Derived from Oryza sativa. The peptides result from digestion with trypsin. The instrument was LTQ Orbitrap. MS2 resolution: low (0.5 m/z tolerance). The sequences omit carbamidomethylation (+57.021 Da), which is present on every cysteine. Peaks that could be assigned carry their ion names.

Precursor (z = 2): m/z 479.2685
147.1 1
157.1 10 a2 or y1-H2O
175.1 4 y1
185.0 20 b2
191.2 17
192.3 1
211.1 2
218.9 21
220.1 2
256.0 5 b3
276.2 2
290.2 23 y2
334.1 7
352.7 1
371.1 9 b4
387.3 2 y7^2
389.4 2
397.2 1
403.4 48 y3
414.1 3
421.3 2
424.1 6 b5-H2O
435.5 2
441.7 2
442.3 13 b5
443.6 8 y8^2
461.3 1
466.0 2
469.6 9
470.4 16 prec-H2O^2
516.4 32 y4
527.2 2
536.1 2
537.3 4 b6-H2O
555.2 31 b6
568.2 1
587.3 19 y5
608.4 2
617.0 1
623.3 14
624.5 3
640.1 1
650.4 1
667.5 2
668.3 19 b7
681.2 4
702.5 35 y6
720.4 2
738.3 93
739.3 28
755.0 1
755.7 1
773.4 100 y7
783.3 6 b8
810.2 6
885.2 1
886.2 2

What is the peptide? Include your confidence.
ALADAILDR
Probability correct: 99%